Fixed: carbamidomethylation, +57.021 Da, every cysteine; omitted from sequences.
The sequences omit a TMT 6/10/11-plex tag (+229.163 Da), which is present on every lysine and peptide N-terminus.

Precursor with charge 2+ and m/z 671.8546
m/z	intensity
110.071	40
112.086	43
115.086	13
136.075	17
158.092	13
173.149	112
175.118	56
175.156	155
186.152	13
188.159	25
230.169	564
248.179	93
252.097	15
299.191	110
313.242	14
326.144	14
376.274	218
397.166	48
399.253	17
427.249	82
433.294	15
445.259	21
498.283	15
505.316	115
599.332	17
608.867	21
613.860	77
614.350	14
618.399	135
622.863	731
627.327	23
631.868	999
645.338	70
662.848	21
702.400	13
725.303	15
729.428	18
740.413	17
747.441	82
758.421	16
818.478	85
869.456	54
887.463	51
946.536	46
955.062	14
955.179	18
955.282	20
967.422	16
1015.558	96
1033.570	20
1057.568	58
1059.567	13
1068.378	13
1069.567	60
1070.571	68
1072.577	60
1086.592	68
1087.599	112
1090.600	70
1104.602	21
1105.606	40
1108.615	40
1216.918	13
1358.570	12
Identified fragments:
- 376.274: y1+
- 505.316: y2+
- 618.399: y3+
- 747.441: y4+
- 818.478: y5+
- 946.536: y6+
- 397.166: b1+
- 725.303: b4+
- 967.422: b6+
- 729.428: y4-H2O+
- 427.249: b2-H3PO4+
- 498.283: b3-H3PO4+
- 627.327: b4-H3PO4+
- 740.413: b5-H3PO4+
- 869.456: b6-H3PO4+
- 622.863: prec-H3PO4++
- 662.848: prec-H2O++
- 230.169: intact tag
Candidate: S(ph)QAELEK
Match confidence: 99%
PTMs: phosphorylation on S1; Molecular formula: C49[13C]8H98N11[15N]2O21P; Theoretical neutral mass: 1341.6947 Da; Intensity explained: 44%; Backbone bonds with an ion: 6 of 6; Protein match: WW domain-containing protein (CHLRE_06g278234v5, A0A2K3DP80); Order not fixed by the main ion series: none

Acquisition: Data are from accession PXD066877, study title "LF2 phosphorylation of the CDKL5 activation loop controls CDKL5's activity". Sampled organism(s): Chlamydomonas reinhardtii. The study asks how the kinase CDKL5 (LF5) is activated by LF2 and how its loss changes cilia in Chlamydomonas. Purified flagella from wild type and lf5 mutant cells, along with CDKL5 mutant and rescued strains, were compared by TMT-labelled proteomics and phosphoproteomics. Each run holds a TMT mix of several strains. Cleaved with trypsin. For these spectra the fragmentation method was HCD.